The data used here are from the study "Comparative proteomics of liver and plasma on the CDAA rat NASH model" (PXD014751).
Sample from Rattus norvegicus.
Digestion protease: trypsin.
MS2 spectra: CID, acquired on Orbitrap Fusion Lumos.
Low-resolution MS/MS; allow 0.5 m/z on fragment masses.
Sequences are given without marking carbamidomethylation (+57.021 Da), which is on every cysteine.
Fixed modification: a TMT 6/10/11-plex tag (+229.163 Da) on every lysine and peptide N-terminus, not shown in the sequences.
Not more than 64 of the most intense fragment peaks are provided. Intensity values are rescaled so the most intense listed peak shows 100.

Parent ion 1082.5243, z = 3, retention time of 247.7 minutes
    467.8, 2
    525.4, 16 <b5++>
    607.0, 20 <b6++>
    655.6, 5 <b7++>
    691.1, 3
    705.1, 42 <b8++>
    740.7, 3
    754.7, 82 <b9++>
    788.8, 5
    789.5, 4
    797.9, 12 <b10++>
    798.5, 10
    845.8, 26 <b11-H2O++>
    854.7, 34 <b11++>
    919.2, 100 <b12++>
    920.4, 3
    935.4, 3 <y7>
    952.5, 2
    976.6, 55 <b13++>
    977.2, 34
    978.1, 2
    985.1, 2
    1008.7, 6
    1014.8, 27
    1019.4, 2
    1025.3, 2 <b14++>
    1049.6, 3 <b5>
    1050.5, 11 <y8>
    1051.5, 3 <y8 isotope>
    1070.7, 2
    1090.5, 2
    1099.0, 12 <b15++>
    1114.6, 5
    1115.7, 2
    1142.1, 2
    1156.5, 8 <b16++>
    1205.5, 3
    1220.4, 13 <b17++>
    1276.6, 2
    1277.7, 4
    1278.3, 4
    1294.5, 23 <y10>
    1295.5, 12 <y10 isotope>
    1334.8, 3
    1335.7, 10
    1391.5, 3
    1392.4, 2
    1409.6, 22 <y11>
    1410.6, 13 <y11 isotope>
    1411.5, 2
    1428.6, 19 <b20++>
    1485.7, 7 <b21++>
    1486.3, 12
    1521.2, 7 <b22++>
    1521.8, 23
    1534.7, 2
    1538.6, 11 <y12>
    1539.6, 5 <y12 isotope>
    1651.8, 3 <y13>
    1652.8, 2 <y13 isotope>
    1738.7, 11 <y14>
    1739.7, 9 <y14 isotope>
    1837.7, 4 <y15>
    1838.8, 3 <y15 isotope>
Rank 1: SFIKDYPVVSIEDPFDQDDWDAW
Probability: 99%
Modifications: only the fixed ones; Elemental formula: C146[13C]8H215N29[15N]2O46; Precursor error: -4.2 ppm; Matched intensity: 76%; Backbone bonds with an ion: 16 of 22; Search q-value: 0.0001; Precursor neutral mass: 3244.551 Da; Specificity: one end was not made by the enzyme